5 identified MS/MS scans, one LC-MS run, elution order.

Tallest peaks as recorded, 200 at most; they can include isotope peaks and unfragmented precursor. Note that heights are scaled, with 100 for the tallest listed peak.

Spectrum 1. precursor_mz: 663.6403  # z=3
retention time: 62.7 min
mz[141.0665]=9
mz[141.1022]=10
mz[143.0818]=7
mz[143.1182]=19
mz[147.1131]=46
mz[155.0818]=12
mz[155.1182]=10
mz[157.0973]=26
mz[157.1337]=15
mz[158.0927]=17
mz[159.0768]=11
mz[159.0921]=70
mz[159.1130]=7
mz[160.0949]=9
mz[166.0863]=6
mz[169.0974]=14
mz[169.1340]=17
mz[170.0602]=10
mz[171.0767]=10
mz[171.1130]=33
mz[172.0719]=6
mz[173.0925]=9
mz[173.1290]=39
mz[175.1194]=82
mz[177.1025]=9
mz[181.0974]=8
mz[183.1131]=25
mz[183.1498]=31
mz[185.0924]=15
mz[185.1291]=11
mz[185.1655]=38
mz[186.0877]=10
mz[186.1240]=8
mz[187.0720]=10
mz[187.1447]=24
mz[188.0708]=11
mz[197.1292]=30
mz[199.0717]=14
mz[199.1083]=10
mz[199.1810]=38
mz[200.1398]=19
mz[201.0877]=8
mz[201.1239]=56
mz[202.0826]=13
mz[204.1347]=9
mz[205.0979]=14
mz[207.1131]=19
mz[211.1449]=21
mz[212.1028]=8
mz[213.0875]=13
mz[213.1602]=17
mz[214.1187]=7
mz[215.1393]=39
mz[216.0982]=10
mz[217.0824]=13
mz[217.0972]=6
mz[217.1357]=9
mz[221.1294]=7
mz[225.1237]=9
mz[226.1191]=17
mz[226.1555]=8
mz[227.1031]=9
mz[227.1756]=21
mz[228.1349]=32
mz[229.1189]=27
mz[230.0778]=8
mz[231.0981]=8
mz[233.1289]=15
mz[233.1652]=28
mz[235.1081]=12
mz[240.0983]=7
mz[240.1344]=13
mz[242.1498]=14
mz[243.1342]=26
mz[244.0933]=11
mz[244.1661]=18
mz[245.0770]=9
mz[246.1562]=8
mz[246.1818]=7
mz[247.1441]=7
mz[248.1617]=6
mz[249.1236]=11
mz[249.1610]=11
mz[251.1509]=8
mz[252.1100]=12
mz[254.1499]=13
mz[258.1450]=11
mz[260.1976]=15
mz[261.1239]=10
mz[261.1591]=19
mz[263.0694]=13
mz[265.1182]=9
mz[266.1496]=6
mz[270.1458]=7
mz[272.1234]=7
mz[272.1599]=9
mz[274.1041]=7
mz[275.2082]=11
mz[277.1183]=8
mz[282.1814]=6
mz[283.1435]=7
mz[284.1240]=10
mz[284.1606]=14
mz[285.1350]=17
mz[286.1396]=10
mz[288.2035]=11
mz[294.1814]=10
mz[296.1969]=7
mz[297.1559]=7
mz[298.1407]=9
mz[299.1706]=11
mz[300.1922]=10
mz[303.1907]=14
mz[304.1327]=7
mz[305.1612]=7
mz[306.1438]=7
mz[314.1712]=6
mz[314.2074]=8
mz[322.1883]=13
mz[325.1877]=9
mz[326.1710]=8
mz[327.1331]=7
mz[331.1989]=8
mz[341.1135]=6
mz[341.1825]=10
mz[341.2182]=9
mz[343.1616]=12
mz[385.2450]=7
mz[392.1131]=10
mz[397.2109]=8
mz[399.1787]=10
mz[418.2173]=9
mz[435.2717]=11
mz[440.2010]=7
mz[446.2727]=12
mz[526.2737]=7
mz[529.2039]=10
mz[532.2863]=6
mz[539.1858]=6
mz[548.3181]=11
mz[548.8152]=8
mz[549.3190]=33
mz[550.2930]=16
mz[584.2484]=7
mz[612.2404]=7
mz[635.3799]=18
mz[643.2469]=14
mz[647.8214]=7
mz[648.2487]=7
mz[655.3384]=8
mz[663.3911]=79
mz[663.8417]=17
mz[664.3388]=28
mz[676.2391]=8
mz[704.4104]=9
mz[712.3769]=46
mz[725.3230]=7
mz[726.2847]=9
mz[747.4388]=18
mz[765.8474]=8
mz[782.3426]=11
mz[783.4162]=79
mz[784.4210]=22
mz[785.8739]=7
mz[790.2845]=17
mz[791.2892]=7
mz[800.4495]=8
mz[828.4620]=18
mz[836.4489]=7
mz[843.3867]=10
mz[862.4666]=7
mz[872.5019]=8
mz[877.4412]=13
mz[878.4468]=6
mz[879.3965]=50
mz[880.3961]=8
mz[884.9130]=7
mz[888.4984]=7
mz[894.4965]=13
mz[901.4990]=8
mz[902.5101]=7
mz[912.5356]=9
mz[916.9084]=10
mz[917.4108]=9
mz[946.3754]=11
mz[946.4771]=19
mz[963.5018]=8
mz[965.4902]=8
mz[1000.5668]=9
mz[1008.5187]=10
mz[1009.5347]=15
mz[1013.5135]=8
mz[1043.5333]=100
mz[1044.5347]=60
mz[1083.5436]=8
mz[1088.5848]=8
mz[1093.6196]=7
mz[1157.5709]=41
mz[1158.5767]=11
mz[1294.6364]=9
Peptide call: GVM(+15.99)DEFHNPYAYNLFR 0.99
Calculated mass: 1987.8887 Da
Peptide ends: one end was not made by the enzyme
Peak labels:
157.0973	b2
158.0927	y1-17
175.1194	y1
240.1344	b3-64
304.1327	b3
305.1612	y2-17
322.1883	y2
392.1131	int M(+15.99)DE
399.1787	int FHN
435.2717	y3
529.2039	int DEFH
532.2863	y4-17
539.1858	int M(+15.99)DEF
549.3190	y4
647.8214	y10(2+)
712.3769	y5
783.4162	y6
784.4210	y6+i
785.8739	y12(2+)
843.3867	y13(2+)
884.9130	y14-64(2+)
916.9084	y14(2+)
917.4108	y14(2+)+i
946.3754	b8
946.4771	y7
1043.5333	y8
1044.5347	y8+i
1157.5709	y9
1158.5767	y9+i
1294.6364	y10

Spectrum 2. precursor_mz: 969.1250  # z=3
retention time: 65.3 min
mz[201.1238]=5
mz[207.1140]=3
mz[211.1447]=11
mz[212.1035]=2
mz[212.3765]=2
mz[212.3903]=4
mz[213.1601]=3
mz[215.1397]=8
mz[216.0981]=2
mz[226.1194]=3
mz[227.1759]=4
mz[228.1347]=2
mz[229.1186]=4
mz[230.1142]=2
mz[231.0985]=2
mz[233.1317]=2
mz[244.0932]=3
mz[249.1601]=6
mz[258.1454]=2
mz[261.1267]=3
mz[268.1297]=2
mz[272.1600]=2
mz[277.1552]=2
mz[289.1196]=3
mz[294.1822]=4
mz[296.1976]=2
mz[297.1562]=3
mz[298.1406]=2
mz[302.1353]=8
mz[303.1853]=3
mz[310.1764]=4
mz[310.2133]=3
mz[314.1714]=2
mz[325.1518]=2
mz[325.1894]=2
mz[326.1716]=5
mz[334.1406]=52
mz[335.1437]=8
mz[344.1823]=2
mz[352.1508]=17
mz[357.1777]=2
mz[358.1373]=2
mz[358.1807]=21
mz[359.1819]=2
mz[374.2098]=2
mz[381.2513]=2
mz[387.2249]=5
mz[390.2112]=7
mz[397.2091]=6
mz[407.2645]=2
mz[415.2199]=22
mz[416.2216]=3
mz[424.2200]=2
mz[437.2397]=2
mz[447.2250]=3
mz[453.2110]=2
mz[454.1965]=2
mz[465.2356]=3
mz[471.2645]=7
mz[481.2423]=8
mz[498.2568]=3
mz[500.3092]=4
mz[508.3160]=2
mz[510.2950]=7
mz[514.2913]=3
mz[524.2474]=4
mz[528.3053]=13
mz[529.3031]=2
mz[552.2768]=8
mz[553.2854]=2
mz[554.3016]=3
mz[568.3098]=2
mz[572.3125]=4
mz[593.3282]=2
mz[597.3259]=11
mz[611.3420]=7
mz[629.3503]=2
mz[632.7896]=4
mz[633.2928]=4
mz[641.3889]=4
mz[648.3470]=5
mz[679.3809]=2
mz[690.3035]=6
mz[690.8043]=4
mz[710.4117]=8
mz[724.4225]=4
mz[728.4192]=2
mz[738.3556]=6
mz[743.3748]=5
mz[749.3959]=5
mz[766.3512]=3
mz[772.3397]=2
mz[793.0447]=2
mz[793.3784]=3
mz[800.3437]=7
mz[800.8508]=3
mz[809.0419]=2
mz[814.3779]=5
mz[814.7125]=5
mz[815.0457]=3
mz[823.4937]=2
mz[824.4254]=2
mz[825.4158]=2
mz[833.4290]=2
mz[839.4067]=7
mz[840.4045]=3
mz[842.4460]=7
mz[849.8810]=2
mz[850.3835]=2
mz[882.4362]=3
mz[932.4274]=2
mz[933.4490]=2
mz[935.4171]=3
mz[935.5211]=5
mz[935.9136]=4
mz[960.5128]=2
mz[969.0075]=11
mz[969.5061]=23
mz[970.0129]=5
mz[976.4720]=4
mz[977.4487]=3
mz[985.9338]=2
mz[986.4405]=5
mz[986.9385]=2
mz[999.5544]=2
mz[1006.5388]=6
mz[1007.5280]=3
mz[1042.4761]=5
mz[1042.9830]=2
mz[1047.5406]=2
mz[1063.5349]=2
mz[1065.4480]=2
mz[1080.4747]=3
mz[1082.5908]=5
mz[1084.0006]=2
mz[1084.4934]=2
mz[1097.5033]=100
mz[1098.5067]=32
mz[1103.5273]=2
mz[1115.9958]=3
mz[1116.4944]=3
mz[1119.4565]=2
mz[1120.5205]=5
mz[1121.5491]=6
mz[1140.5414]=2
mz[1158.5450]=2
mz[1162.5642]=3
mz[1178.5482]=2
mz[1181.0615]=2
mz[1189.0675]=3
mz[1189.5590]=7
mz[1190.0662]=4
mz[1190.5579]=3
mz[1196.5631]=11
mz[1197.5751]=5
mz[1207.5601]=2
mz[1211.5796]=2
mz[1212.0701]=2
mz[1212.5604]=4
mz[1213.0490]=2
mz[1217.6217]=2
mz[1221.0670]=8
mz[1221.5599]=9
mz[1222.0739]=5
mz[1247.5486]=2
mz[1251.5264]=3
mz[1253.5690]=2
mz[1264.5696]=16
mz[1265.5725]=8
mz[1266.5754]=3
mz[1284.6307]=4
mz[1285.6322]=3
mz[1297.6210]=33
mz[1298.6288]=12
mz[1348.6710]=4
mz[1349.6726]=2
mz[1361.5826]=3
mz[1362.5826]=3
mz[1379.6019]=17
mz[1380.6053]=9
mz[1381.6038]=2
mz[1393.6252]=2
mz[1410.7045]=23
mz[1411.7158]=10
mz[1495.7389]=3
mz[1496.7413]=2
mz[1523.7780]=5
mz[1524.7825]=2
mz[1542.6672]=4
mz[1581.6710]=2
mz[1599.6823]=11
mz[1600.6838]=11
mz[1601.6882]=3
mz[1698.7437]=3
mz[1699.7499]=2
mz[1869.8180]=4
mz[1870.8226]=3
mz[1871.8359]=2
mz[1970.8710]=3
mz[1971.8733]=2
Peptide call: STYLPLMLTGNVGYMGSGSHTWAGNYK 0.90
Calculated mass: 2904.3575 Da
Peak labels:
268.1297	y5-17(2+)
272.1600	int LTG
310.1764	y2
334.1406	b3-18
335.1437	b3-18+i
352.1508	b3
374.2098	int YLP
424.2200	y3
437.2397	a4
447.2250	b4-18
465.2356	b4
481.2423	y4
552.2768	y5
553.2854	y5+i
632.7896	y12(2+)
633.2928	y12(2+)+i
738.3556	y6
839.4067	y7
840.4045	y7+i
976.4720	y8
1115.9958	y21(2+)
1116.4944	y21(2+)+i
1120.5205	y10
1207.5601	y11
1212.5604	y23-17(2+)
1221.0670	y23(2+)
1221.5599	y23(2+)+i
1247.5486	y12-17
1264.5696	y12
1265.5725	y12+i
1266.5754	y12+2i

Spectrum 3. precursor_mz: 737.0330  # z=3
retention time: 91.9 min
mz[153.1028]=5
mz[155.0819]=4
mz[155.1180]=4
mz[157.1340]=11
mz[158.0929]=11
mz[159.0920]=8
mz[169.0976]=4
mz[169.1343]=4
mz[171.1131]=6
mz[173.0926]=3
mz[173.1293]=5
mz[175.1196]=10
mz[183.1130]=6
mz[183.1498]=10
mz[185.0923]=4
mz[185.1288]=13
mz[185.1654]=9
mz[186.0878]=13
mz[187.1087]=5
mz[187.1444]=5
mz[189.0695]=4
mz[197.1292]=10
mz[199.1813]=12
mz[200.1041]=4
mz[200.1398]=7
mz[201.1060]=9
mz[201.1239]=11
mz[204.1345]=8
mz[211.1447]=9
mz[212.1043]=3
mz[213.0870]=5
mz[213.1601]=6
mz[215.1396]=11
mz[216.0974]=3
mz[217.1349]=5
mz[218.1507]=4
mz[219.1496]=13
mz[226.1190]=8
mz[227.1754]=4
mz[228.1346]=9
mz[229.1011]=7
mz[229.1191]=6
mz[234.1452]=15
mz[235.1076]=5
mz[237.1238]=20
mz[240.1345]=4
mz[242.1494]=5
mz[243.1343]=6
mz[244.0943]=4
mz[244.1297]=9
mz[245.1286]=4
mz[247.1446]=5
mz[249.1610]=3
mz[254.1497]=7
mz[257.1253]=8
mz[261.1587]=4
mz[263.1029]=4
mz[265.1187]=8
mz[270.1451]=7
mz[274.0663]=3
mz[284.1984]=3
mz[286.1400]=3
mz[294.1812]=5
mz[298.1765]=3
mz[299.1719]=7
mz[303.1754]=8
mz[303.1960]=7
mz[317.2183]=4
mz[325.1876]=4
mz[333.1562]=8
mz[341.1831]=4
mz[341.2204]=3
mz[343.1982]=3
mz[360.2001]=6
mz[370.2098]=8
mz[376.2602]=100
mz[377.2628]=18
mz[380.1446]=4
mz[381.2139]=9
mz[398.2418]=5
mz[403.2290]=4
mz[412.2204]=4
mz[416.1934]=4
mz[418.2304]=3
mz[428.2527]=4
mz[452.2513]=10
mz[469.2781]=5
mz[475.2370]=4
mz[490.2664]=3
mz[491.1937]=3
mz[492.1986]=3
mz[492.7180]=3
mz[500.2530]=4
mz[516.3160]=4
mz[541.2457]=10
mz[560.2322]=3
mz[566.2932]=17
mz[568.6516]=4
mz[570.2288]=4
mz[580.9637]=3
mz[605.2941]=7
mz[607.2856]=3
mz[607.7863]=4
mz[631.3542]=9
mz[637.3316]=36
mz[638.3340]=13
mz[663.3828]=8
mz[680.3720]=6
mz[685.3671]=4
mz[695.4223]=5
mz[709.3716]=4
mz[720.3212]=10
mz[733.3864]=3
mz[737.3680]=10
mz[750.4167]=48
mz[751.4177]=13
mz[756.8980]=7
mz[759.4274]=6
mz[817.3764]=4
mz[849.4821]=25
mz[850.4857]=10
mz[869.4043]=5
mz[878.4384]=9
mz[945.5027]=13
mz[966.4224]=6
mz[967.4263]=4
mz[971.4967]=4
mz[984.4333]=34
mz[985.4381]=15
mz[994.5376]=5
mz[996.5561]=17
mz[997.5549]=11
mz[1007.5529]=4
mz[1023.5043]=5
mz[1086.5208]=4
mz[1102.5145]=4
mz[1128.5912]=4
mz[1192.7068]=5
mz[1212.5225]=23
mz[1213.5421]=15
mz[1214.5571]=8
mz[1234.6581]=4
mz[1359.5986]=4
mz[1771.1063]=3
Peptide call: TYDKFDVDPMFVIANAFSK as its M+1 isotope 0.99
Calculated mass: 2207.0609 Da
Peak labels:
234.1452	y2
237.1238	a2
257.1253	int ANA
265.1187	b2
284.1984	int VIA
299.1719	int IAN
333.1562	int NAF
370.2098	int IANA
380.1446	b3
381.2139	y3
398.2418	int VIAN
452.2513	y4
475.2370	int PMFV
490.2664	y9-17(2+)
491.1937	int DPMF
492.7180	b8(2+)
541.2457	b9(2+)
566.2932	y5
637.3316	y6
638.3340	y6+i
733.3864	y7-17
750.4167	y7
751.4177	y7+i
849.4821	y8
850.4857	y8+i
869.4043	b7
966.4224	b8-18
967.4263	b8-18+i
984.4333	b8
985.4381	b8+i
996.5561	y9
997.5549	y9+i
1212.5225	b10
1359.5986	b11

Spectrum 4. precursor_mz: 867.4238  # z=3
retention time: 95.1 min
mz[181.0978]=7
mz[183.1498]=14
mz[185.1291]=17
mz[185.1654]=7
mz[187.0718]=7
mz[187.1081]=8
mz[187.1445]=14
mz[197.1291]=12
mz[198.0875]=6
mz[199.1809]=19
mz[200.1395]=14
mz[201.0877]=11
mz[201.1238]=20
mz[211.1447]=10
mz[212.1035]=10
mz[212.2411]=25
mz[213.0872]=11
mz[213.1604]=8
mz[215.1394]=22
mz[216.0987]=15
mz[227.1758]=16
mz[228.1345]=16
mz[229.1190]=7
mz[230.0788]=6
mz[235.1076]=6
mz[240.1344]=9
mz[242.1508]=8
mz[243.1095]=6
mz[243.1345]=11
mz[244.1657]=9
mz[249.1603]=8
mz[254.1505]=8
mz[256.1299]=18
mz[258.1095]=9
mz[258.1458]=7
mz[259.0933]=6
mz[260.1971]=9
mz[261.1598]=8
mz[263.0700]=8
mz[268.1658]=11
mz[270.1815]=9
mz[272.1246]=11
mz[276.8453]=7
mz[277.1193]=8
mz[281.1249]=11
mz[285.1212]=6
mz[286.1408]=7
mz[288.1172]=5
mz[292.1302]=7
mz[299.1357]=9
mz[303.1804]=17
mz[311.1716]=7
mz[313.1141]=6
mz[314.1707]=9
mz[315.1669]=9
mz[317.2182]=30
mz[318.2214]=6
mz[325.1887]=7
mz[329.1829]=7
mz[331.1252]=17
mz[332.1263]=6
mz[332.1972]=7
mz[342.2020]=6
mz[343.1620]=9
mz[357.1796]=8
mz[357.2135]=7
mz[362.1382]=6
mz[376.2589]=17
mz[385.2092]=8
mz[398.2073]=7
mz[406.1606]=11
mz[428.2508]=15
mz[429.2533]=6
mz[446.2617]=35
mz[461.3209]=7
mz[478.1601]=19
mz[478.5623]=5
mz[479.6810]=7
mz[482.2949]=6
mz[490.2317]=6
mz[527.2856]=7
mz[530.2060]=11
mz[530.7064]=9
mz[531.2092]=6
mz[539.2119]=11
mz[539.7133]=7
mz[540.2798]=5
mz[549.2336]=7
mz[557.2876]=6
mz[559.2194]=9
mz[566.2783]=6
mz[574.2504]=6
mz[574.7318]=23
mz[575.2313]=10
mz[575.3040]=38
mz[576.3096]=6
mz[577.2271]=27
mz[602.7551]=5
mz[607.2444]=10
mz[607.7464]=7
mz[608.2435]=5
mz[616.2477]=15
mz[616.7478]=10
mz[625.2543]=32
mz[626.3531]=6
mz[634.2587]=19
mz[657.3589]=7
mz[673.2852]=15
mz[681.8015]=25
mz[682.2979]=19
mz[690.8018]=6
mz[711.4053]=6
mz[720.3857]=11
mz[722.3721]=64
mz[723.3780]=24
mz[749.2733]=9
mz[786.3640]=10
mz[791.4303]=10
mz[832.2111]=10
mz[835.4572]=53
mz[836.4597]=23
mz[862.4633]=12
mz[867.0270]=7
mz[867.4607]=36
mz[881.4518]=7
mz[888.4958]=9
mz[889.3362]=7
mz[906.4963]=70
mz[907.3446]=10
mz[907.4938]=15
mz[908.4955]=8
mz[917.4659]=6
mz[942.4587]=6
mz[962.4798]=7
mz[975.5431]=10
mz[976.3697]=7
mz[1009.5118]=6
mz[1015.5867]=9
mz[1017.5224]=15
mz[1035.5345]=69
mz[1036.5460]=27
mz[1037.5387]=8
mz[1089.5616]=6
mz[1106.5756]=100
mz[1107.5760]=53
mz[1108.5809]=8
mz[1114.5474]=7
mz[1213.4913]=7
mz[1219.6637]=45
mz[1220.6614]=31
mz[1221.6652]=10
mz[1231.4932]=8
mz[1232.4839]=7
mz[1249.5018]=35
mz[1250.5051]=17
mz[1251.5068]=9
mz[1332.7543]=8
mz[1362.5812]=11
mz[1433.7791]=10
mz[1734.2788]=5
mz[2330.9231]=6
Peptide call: TNDM(+15.99)VGDGTSTATLLAEAIFEEGLK as its M+1 isotope 0.99
Calculated mass: 2598.2371 Da
Peak labels:
185.1291	int LA
187.0718	int EG
187.1445	int TL-28
197.1291	int TL-18
198.0875	b2-18
199.1809	int LL-28
201.0877	int AE
215.1394	int TL
216.0987	b2
227.1758	int LL
230.0788	int ND
259.0933	int EE
260.1971	y2
261.1598	int IF
263.0700	int DM(+15.99)
272.1246	int VGD
277.1193	int FE
313.1141	b3-18
314.1707	int LAE
317.2182	y3
318.2214	y3+i
331.1252	b3
332.1263	b3+i
332.1972	int AIF
362.1382	int DM(+15.99)V
385.2092	int LAEA
406.1606	int FEE
428.2508	y4-18
429.2533	y4-18+i
446.2617	y4
478.1601	b4
549.2336	a5
557.2876	y5-18
559.2194	b5-18
575.3040	y5
576.3096	y5+i
577.2271	b5
616.2477	b6-18
634.2587	b6
722.3721	y6
723.3780	y6+i
749.2733	b7
835.4572	y7
836.4597	y7+i
888.4958	y8-18
889.3362	b9-18
906.4963	y8
907.3446	b9
907.4938	y8+i
908.4955	y8+2i
917.4659	y18-17(2+)
976.3697	b10-18
1017.5224	y9-18
1035.5345	y9
1036.5460	y9+i
1089.5616	y10-17
1106.5756	y10
1107.5760	y10+i
1108.5809	y10+2i
1219.6637	y11
1220.6614	y11+i
1221.6652	y11+2i
1249.5018	b13-18
1250.5051	b13-18+i
1251.5068	b13-18+2i
1332.7543	y12
1362.5812	b14-18
1433.7791	y13

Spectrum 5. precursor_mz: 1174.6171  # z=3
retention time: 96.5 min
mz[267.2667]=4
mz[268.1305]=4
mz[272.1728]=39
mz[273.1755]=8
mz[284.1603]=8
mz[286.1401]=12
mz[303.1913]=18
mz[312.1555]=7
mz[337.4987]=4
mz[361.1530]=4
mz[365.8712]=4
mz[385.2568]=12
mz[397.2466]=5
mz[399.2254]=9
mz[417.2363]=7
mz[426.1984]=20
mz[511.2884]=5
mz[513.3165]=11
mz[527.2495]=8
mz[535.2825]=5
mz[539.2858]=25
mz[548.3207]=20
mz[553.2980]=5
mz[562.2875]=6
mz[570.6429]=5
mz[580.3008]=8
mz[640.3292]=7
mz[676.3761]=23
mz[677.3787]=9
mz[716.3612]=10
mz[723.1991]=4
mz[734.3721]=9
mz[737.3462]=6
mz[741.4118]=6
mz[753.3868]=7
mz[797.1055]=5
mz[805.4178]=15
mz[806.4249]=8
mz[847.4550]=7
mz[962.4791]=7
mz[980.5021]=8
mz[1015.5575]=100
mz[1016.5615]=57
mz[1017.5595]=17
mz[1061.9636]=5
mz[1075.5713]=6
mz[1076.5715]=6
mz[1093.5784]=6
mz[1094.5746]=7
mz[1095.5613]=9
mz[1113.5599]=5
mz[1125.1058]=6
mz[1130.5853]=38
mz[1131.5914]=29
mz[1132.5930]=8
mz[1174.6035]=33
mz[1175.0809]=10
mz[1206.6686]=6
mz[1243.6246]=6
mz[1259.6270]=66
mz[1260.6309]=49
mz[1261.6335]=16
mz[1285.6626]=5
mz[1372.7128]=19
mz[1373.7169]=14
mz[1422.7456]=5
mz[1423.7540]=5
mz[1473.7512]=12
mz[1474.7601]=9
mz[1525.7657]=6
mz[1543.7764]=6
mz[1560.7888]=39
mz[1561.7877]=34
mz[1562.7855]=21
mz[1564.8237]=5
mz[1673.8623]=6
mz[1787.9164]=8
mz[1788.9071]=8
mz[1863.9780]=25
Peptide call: TTTLYTALDILNTPDVNISTIEDPIEYQIPR as its M+2 isotope 0.90; or TTTLYTALDILN(+0.98)TPDVNISTIEDPIEYQIPR as its M+1 isotope 0.05
The 1 Da shift has two readings: isotope or deamidation.
Calculated mass: 3518.8032 Da
Peak labels for the first candidate:
272.1728	y2
273.1755	y2+i
286.1401	b3-18
312.1555	int PDV
385.2568	y3
399.2254	b4-18
417.2363	b4
426.1984	int PDVN
513.3165	y4
539.2858	int PDVNI
562.2875	b5-18
580.3008	b5
676.3761	y5
677.3787	y5+i
734.3721	b7-18
805.4178	y6
806.4249	y6+i
847.4550	b8-18
962.4791	b9-18
980.5021	b9
1015.5575	y8
1016.5615	y8+i
1017.5595	y8+2i
1075.5713	b10-18
1076.5715	b10-18+i
1093.5784	b10
1094.5746	b10+i
1113.5599	y9-17
1130.5853	y9
1131.5914	y9+i
1132.5930	y9+2i
1206.6686	b11
1259.6270	y10
1260.6309	y10+i
1261.6335	y10+2i
1372.7128	y11
1373.7169	y11+i
1473.7512	y12
1474.7601	y12+i
1543.7764	y13-17
1560.7888	y13
1561.7877	y13+i
1562.7855	y13+2i
1673.8623	y14
1787.9164	y15
1788.9071	y15+i

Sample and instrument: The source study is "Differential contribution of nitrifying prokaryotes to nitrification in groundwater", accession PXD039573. The study asks how complete ammonia oxidizers (comammox Nitrospira), ammonia-oxidizing bacteria and archaea contribute to nitrification in oligotrophic carbonate-rock groundwater with different ammonium and oxygen levels. Metaproteomics of filtered groundwater biomass from four wells (oxic and oxygen-deficient aquifers) was used to confirm in situ expression of nitrification proteins, alongside qPCR, amplicon, metagenomic and 15N-incubation data. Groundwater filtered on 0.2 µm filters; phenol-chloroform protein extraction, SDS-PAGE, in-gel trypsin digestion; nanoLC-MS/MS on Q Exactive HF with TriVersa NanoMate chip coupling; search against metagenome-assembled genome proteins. Conditions of this sample: material: groundwater filter biomass (0.2 µm); setting: karstic carbonate rock aquifer groundwater; extract: phenol-chloroform protein extract, in-gel tryptic digest. The peptides result from digestion with trypsin. Instrument = Q Exactive HF; fragmentation = HCD.